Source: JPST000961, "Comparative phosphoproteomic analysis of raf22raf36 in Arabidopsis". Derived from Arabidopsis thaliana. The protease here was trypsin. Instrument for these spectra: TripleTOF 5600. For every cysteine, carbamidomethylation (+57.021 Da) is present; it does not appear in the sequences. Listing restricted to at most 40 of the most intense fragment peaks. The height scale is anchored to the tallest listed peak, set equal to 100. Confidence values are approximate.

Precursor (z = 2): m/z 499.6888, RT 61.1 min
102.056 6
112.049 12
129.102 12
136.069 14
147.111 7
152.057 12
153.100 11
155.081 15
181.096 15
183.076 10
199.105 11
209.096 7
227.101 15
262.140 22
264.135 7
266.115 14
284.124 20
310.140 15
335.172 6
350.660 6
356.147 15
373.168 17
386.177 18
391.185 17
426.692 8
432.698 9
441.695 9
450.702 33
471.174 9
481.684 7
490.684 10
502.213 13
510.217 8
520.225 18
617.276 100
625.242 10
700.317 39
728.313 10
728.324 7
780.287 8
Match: (+42.01)-SAT(+79.97)PEEDK (good); (+42.01)-S(+79.97)ATPEEDK (speculative)
Molecular formula: C37H60N9O21P
Theoretical neutral mass: 997.3641 Da
Precursor mass error: -1.1 ppm
Cleavages seen: 5 of 7
Taxon: Arabidopsis thaliana
Precursor neutral mass: 997.363 Da
Residues the ladder does not order: S1-T3
Annotation for the first candidate:
102.056 6 a1
112.049 12 n/a
129.102 12 y1-18
136.069 14 n/a
147.111 7 y1
152.057 12 n/a
153.100 11 n/a
155.081 15 n/a
181.096 15 n/a
183.076 10 b2-18
199.105 11 n/a
209.096 7 n/a
227.101 15 internal PE
262.140 22 y2
264.135 7 n/a
266.115 14 n/a
284.124 20 b3-98
310.140 15 n/a
335.172 6 n/a
350.660 6 y6-98^2+
356.147 15 internal PEE
373.168 17 y3-18
386.177 18 y7-98^2+
391.185 17 y3
426.692 8 n/a
432.698 9 n/a
441.695 9 n/a
450.702 33 prec-98^2+
471.174 9 internal PEED
481.684 7 n/a
490.684 10 prec-18^2+
502.213 13 y4-18
510.217 8 b5-98
520.225 18 y4
617.276 100 y5
625.242 10 n/a
700.317 39 y6-98
728.313 10 n/a
728.324 7 n/a
780.287 8 y6-18